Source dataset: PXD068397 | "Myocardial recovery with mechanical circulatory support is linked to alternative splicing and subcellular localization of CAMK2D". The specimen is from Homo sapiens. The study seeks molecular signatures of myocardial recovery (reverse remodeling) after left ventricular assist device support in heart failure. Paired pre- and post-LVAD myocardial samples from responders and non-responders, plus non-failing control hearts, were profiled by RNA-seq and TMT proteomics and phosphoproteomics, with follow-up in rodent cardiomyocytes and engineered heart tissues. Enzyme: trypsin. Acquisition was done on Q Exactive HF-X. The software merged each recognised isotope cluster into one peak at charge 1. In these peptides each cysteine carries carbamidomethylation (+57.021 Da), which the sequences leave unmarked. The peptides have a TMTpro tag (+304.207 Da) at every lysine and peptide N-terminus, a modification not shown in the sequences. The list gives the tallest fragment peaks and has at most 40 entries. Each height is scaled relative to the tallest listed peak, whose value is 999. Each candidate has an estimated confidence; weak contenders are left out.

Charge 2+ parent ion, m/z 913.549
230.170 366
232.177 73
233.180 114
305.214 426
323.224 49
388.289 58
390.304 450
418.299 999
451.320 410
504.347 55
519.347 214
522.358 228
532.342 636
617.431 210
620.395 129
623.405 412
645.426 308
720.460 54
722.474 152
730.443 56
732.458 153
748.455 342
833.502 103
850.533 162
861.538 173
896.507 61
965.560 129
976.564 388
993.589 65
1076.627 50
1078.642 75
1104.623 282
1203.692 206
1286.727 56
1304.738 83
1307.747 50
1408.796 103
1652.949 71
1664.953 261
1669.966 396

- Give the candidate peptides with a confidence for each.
  ITTQLDQVTAK
Match confidence: 99%
Alternative assignments: none

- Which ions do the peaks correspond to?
  tag ion at 305.214; a1 at 390.304; b1 at 418.299; y1 at 451.320; y2-H2O at 504.347; b2 at 519.347; y2 at 522.358; b3 at 620.395; y3 at 623.405; a4 at 720.460; y4 at 722.474; b4-H2O at 730.443; b4 at 748.455; y5-NH3 at 833.502; y5 at 850.533; b5 at 861.538; y6 at 965.560; b6 at 976.564; a7 at 1076.627; y7 at 1078.642; b7 at 1104.623; b8 at 1203.692; b9-H2O at 1286.727; b9 at 1304.738; y9 at 1307.747; y10 at 1408.796

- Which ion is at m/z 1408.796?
  The peak at m/z 1408.796 is the ion y10, which here means the last 10 residues (TTQLDQVTAK), charge 1+.

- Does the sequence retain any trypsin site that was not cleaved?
  It has none.